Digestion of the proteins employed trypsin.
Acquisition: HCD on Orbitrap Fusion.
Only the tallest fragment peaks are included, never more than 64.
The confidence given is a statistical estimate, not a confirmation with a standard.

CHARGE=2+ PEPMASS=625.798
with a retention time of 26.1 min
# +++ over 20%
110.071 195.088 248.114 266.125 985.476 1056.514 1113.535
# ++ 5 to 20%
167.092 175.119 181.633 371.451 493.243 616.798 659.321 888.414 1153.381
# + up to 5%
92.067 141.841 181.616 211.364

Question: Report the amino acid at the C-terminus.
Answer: R, arginine.

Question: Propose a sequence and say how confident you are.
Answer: {"HGAPTQSFSYR": "firm"}

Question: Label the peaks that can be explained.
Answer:
y(1) +R 175.119
y(5) 659.321
y(7) +TQ 888.414
y(8) +P 985.476
y(8)^2+ 493.243
y(9) +A 1056.514
y(10) +G 1113.535
b(2) +HG 195.088
b(3) +A 266.125
b(3)-H2O 248.114
a(2) 167.092
parent-H2O^2+ 616.798
Imm-H 110.071

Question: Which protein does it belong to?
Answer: (thale cress) hypothetical protein (At1g52510, A0A178W824), residues 132 to 142 (shared; other genes: 2).

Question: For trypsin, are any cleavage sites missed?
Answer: No site was missed.

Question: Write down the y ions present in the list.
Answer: y1, y5, y7, y8, y9 and y10.

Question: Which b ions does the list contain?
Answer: b2 and b3.